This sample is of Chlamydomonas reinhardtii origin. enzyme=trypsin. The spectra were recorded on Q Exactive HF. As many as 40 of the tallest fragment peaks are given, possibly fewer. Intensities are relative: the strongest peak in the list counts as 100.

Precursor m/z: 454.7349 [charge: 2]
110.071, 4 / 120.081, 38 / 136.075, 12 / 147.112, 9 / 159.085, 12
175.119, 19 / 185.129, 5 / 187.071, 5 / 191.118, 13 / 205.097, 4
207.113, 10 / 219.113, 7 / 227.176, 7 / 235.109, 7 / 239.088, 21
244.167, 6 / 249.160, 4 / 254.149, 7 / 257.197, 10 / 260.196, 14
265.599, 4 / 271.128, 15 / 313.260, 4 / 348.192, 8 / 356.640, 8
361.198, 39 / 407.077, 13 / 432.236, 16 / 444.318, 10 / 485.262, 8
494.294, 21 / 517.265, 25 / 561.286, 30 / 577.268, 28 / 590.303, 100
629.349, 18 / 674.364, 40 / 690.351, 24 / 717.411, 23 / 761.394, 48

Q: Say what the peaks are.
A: 175.119 [y1 +R], 432.236 [y3 +WA], 674.364 [y5 +IE], 761.394 [y6 +S], 235.109 [b2 +FS], 348.192 [b3 +I], 207.113 [a2], 120.081 [immonium F]

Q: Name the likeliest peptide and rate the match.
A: FSIEWAR
Match probability: 99%

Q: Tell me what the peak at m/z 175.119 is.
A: You are looking at y1 at m/z 175.119, which corresponds to the last residue (R), charge 1+.

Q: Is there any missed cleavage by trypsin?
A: Missed cleavages: none.

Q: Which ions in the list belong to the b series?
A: b2 and b3.